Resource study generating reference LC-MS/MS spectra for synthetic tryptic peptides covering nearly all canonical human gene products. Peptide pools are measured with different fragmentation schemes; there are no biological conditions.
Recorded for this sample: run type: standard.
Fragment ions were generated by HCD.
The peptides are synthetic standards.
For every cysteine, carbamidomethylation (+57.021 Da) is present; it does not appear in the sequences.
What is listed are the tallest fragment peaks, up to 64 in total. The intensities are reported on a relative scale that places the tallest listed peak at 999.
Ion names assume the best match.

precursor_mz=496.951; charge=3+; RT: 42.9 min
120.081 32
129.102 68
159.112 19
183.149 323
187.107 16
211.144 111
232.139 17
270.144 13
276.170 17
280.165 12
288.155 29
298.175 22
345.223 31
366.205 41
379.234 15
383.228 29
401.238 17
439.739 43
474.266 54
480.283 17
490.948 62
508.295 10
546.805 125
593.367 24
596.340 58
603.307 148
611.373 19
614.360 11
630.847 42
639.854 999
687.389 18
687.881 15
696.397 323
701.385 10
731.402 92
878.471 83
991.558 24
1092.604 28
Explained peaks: 639.854 (y11^2+); 183.149 (a2); 696.397 (y12^2+); 603.307 (y5); 546.805 (y9^2+); 211.144 (b2); 731.402 (y6); 878.471 (y7); 490.948 (prec-18^3+); 596.340 (y10^2+); 474.266 (y4); 439.739 (y7^2+); 630.847 (y11-18^2+); 366.205 (y6^2+); 120.081 (imm. F); 345.223 (y3); 288.155 (internal-SVT); 1092.604 (y9); 593.367 (b6-18); 991.558 (y8); 298.175 (b3); 611.373 (b6); 159.112 (internal-SV-28); 687.389 (y12-18^2+); 401.238 (internal-ISVT); 480.283 (b5-18); 232.139 (y2); 276.170 (internal-FK); 187.107 (internal-SV); 687.881 (y12-17^2+); 379.234 (b4-18); 270.144 (internal-SVT-18); 280.165 (b3-18); 508.295 (b9^2+)
Call: PISVTLFKEELGR, 99%
PTMs: none | Explained intensity: 96%